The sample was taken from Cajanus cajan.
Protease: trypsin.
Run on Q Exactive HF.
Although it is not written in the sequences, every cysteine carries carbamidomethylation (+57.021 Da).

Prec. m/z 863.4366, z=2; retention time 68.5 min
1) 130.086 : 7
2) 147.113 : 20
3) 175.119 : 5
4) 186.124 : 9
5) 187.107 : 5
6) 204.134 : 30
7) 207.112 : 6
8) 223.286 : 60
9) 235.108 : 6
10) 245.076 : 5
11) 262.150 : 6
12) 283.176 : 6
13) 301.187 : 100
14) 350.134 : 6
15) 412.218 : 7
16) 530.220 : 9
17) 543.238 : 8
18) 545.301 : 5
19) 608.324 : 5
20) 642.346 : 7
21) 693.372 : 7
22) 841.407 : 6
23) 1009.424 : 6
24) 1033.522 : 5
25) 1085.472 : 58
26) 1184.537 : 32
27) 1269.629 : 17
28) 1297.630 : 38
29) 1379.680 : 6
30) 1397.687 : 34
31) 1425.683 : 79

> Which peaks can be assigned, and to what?
301.187	y3
1425.683	b12
1085.472	b9
1297.630	b11
1397.687	a12
1184.537	b10
204.134	y2
147.113	y1
1269.629	a11
186.124	y2-H2O
530.220	b4
543.238	b9++
130.086	y1-NH3
412.218	y4-NH3
841.407	b7
283.176	y3-H2O
245.076	b2
187.107	y2-NH3

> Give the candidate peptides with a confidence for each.
EDREPTIEDVLQPGK
Conf.: very high

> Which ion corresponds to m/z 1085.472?
m/z 1085.472 is labelled b9, which refers to the first 9 residues (EDREPTIED), charge 1+.

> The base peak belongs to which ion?
The peak at m/z 301.187 comes from y3, that is, the last 3 residues (PGK), charge 1+.